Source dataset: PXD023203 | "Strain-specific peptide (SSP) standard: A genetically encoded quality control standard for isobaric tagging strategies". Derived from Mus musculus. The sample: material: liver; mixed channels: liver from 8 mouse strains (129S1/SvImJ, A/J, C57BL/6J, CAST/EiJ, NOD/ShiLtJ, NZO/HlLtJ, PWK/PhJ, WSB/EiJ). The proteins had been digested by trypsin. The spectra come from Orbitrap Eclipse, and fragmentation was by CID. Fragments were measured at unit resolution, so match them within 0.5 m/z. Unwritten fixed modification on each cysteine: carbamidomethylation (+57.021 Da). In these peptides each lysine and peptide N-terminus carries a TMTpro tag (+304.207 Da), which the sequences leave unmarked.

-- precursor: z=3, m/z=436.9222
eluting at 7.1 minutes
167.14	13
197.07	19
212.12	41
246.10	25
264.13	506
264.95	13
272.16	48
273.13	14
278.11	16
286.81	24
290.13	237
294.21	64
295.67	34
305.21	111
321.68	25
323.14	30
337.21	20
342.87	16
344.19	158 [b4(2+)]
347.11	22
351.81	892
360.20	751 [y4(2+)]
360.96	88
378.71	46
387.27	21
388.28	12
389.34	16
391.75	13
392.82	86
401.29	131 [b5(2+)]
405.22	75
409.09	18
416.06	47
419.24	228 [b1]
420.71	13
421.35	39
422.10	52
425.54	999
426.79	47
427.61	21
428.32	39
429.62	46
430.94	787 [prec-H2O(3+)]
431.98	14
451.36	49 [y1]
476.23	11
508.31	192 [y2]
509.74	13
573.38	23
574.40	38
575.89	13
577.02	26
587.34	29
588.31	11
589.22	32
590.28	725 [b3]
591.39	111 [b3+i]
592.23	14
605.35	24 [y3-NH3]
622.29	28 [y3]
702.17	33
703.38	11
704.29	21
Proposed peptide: NGNPNGK (prob. 0.99)
Mass error: +0.4 ppm
Bond coverage: 5 of 6
Source protein: Carboxylesterase 1F (Ces1f, Q91WU0)
Protein positions: 504-510